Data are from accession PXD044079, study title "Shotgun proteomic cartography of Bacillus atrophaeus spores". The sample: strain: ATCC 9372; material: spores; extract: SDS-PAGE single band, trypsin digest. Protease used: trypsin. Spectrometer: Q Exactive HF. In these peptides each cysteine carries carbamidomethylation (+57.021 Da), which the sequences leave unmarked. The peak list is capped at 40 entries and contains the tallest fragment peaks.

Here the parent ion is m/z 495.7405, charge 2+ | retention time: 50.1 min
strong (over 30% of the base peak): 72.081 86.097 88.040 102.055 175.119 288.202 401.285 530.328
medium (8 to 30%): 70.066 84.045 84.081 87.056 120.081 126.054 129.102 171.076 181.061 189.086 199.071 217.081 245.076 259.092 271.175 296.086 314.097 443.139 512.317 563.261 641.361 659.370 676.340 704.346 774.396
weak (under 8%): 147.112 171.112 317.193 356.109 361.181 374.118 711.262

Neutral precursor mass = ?
989.466 Da, which is the difference m/z − 1.00728 multiplied by 2.

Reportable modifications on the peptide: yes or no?
The answer is no.

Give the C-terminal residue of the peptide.
Arginine (R)

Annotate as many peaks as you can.
  175.119 y1+
  288.202 y2+
  401.285 y3+
  530.328 y4+
  659.370 y5+
  774.396 y6+
  217.081 b2+
  271.175 y2-NH3+
  512.317 y4-H2O+
  641.361 y5-H2O+
  199.071 b2-H2O+
  314.097 b3-H2O+
  443.139 b4-H2O+
  102.055 a1+
  189.086 a2+
  245.076 internal DE
  259.092 internal EE
  356.109 internal DEE-H2O
  374.118 internal DEE
  84.045 E-H2O immonium
  86.097 L/I immonium
  88.040 D immonium

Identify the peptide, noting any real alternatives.
ESDEELLR, probability 99%